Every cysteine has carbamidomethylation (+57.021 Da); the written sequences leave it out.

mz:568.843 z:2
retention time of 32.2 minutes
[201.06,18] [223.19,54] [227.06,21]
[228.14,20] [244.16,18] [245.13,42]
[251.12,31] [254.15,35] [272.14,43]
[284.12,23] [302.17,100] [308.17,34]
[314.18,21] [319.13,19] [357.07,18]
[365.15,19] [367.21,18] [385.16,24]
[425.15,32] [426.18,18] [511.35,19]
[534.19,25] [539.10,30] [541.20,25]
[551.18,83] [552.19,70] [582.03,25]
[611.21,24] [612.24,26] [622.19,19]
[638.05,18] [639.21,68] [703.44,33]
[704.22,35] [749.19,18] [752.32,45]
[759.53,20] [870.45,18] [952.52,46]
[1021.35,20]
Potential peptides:
  IASLLGGHLQK - 99%
Molecular formula: C51H89N15O14
Calculated mass: 1135.6713 Da
Matched intensity: 27%
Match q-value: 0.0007
Species: Bacillus subtilis
Observed mass: 1135.671 Da
Explained peaks: y6 = 639.21, y7 = 752.32, y9 = 952.52, b3 = 272.14, b4 = 385.16, b7 = 612.24, b8 = 749.19, y6-NH3 = 622.19, b4-H2O = 367.21, a3 = 244.16, a4 = 357.07

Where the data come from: The sample originates from Bacillus subtilis subsp. subtilis NCIB 3610 = ATCC 6051 = DSM 10. Proteins were proteolysed with trypsin. Spectra were acquired by HCD fragmentation. MS2 resolution: low (0.5 m/z tolerance).